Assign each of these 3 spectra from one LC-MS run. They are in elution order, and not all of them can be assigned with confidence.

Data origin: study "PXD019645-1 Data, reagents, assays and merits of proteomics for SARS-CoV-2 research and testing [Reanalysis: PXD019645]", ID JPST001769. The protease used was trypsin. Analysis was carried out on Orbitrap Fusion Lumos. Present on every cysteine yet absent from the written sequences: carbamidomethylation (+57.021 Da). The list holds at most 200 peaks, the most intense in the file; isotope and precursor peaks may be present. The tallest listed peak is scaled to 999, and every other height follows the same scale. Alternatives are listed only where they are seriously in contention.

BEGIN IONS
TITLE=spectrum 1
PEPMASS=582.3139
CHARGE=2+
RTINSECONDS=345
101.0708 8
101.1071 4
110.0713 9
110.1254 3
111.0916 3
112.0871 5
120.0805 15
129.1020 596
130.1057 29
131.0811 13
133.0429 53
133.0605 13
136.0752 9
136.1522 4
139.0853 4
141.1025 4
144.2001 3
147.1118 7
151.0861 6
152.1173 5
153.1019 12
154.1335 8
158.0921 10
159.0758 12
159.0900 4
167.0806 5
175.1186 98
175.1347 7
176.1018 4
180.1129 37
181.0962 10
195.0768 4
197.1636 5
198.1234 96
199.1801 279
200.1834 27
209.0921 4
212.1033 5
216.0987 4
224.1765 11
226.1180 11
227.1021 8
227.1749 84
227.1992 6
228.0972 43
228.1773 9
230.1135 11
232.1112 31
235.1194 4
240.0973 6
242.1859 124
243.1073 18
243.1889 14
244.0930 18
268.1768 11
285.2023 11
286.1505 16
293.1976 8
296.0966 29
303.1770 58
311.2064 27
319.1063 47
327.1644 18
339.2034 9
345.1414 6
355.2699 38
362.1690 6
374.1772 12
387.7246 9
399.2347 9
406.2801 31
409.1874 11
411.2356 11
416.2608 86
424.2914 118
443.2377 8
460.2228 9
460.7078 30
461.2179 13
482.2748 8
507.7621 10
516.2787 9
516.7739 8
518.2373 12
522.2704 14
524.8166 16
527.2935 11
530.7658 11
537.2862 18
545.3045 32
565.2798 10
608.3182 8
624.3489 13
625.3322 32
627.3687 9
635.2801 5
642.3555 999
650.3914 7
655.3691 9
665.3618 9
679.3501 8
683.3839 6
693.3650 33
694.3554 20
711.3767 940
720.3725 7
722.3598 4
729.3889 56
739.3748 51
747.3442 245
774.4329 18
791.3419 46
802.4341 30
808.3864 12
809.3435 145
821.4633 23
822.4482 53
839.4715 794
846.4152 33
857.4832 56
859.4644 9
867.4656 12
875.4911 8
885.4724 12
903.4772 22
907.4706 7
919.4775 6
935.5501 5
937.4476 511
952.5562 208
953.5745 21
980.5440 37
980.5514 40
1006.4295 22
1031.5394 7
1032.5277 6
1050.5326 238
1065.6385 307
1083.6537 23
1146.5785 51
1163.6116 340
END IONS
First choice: not identified
Measured neutral mass: 1162.613 Da

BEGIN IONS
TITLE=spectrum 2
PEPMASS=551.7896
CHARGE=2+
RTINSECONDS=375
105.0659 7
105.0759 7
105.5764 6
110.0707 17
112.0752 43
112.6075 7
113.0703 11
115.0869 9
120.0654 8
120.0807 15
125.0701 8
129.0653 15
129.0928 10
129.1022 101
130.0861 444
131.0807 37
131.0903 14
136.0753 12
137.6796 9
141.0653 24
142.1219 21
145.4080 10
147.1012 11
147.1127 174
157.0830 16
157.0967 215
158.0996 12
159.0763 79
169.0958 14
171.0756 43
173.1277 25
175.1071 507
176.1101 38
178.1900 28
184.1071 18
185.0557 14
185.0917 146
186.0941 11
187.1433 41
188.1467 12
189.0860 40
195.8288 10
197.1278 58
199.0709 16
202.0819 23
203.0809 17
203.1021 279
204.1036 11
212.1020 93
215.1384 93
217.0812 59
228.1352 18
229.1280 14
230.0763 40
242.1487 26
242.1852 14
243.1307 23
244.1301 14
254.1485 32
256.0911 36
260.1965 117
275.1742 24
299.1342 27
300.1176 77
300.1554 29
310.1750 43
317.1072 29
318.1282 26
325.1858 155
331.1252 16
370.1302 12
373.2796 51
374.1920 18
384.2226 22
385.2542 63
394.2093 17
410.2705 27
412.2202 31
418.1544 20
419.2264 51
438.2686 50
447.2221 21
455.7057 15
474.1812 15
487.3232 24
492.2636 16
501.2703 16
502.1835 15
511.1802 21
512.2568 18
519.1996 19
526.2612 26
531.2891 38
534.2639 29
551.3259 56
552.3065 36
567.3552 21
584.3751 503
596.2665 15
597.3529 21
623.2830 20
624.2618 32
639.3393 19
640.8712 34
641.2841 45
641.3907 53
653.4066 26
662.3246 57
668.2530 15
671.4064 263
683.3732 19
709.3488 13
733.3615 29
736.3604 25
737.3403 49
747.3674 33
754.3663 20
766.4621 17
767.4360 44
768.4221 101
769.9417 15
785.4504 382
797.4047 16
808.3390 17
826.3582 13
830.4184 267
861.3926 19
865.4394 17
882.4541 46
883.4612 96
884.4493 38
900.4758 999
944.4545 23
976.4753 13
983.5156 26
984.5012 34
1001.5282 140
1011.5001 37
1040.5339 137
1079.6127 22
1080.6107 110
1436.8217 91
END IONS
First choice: unknown
Measured neutral mass: 1101.565 Da

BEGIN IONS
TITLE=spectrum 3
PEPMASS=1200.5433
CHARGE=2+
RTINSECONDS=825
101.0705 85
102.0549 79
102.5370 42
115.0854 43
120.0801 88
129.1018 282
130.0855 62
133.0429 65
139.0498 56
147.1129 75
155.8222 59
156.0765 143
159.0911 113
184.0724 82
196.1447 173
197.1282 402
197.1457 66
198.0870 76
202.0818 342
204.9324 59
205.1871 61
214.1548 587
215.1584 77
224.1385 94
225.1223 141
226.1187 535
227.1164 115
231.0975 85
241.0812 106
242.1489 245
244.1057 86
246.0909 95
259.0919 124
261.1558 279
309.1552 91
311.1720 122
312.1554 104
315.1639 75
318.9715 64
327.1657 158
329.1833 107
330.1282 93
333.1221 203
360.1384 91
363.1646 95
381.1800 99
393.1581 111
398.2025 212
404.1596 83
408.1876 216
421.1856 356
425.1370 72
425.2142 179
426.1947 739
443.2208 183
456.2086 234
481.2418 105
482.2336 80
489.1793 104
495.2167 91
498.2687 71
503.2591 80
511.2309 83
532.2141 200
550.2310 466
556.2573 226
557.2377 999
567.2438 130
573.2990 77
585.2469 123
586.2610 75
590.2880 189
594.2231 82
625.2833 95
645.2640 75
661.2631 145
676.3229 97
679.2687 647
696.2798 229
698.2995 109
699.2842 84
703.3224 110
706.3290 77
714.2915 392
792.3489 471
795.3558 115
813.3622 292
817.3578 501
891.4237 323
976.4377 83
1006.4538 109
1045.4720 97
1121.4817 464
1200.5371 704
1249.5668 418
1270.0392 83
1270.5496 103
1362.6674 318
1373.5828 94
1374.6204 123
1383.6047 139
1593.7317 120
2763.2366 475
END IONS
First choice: unidentified
Measured neutral mass: 2399.072 Da